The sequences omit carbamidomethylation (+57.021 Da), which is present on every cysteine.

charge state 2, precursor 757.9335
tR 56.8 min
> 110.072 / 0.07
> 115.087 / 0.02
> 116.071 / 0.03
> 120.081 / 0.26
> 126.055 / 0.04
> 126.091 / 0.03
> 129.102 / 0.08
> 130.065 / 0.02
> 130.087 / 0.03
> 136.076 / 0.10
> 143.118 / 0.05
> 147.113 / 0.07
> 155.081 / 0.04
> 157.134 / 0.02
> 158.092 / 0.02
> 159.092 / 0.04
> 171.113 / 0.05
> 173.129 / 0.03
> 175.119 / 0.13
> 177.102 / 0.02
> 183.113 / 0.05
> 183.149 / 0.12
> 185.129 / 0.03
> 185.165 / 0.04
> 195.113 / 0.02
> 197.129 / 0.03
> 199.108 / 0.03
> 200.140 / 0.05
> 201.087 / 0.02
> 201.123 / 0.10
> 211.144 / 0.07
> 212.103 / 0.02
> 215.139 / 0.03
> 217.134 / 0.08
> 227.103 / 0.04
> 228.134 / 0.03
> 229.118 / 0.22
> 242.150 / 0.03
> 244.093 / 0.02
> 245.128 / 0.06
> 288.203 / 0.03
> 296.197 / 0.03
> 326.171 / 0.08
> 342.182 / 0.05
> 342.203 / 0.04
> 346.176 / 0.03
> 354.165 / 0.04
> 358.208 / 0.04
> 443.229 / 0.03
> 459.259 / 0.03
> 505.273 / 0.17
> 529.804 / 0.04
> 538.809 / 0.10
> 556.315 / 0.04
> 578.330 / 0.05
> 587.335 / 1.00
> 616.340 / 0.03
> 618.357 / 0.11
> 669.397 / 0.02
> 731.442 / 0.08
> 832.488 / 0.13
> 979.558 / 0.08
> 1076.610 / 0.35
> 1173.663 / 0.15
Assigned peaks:
175.119 y1 +R
505.273 y5
618.357 y6 +I
731.442 y7 +L
832.488 y8 +T
979.558 y9 +F
1076.610 y10 +P
538.809 y10^2
1173.663 y11 +P
587.335 y11^2
229.118 b2 +ID
342.203 b3 +L
158.092 y1-17
529.804 y10-18^2
578.330 y11-18^2
201.123 a2
143.118 internal-IG-28
171.113 internal-IG
183.149 internal-LP-28
195.113 internal-PP
197.129 internal-TL-18
211.144 internal-LP
215.139 internal-TL
217.134 internal-PF-28
242.150 internal-IGA
245.128 internal-PF
326.171 internal-DLP
342.182 internal-PPF
346.176 internal-PFT
443.229 internal-PPFT
459.259 internal-PFTL
556.315 internal-PPFTL
669.397 internal-PPFTLI
120.081 imm F
Plausible peptides:
- IDLPPFTLIGATTR [0.99]
Chemical formula: C70H115N17O20
Theoretical neutral mass: 1513.8504 Da
Explained intensity: 77%
From protein: Holliday junction branch migration complex subunit RuvB (ruvB, B6EGJ4)
Organism: Aliivibrio salmonicida
Neutral mass: 1513.852 Da

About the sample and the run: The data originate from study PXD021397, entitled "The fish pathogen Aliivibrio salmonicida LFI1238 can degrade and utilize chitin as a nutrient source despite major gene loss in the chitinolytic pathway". Sample species: Aliivibrio salmonicida LFI1238. Cultures in minimal medium with 1% beta-chitin harvested at mid-exponential phase; supernatant, pellet and chitin-bound fractions; BugBuster lysis, TCA precipitation, short SDS-gel cleanup, in-gel trypsin digestion, C18 ZipTip; label-free LC-MS/MS on Q Exactive. Sample conditions: strain: LFI1238; medium: minimal medium with 1% beta-chitin as sole carbon source; time: mid-exponential phase. The protease used was trypsin. Data were collected with HCD fragmentation on Q Exactive.